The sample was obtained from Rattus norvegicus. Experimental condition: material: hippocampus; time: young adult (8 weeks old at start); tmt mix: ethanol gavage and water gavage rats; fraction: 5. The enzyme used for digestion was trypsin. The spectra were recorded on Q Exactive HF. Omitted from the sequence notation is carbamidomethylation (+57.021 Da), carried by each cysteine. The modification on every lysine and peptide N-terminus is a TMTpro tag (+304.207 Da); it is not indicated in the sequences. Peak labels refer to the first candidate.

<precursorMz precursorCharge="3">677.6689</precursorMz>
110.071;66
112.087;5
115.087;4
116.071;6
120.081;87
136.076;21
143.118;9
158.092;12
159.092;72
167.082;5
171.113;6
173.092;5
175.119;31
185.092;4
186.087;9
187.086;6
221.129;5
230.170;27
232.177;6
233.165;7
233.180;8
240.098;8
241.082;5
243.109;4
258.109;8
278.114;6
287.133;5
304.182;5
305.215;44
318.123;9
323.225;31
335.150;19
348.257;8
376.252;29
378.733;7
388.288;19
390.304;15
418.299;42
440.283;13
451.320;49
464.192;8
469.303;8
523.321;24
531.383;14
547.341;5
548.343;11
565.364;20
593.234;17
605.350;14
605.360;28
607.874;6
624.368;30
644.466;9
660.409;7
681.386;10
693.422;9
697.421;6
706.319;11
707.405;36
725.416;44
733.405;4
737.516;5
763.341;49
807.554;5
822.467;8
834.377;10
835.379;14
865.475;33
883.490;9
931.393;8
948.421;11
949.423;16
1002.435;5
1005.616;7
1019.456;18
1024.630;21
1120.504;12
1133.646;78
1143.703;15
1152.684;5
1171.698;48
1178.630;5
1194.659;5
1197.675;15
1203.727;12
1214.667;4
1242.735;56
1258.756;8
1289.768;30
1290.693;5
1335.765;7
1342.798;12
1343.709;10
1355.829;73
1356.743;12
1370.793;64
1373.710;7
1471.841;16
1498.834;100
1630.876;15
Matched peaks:
ion	m/z
y1 +R	175.119
y2 +C	335.150
y3 +E	464.192
y4 +E	593.234
y5 +I	706.319
y6 +G	763.341
y7 +A	834.377
y8 +N	948.421
y9 +A	1019.456
y10 +T	1120.504
b1 +A	376.252
b2 +F	523.321
b3 +T	624.368
b4 +T	725.416
y1-NH3	158.092
y2-NH3	318.123
y8-NH3	931.393
y9-NH3	1002.435
b4-H2O	707.405
a1	348.257
a4	697.421
int(NAG)	243.109
int(TAN)	287.133
imm R-NH3	112.087
imm F	120.081
imm W	159.092
cleaved tag	305.215
Proposed peptide: AFTTWTANAGIEECR
Match confidence: 99%
Modifications: only the fixed ones; Formula: C82[13C]7H136N22[15N]2O28S; Theoretical neutral mass: 2029.9852 Da; Precursor error: -0.2 ppm; Cleavages seen: 14 of 14; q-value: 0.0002; Source protein: Peroxisomal acyl-coenzyme A oxidase 1 (Acox1, P07872); Species: Rattus norvegicus; Order not fixed by the main ion series: none